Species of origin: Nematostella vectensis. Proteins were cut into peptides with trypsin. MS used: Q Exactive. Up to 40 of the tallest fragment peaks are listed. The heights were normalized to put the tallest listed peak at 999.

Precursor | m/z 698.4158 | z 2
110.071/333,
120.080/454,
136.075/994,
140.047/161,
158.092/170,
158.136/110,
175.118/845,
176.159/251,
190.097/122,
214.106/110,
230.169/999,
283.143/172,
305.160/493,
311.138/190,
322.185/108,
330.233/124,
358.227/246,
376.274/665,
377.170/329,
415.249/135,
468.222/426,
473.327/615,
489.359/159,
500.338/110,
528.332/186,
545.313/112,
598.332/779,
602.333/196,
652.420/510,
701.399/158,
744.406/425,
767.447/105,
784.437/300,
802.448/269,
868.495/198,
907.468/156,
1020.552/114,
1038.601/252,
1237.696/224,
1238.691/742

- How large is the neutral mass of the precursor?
  1394.817 Da [(m/z − 1.00728) × 2].

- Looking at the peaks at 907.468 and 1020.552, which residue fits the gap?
  The gap equals 113.084 and corresponds to leucine or isoleucine (L/I), which has a residue mass of 113.084.

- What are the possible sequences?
  [TMT6plex]-QGITDYIK[TMT6plex] (0.99)

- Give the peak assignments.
  230.169 (intact tag), 136.075 (immonium Y), 376.274 (y(1)), 652.420 (y(3)), 744.406 (b(5)), 1038.601 (y(7)), 358.227 (b(1)), 868.495 (y(5)), 528.332 (b(3)), 489.359 (y(2)), 907.468 (b(6)), 415.249 (b(2)), 330.233 (a(1)), 1020.552 (b(7)), 500.338 (a(3)), 767.447 (y(4))

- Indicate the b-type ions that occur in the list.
  b1, b2, b3, b5, b6 and b7.

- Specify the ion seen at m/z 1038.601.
  For m/z 1038.601, the assignment is y(7): the last 7 residues (GITDYIK), charge 1+.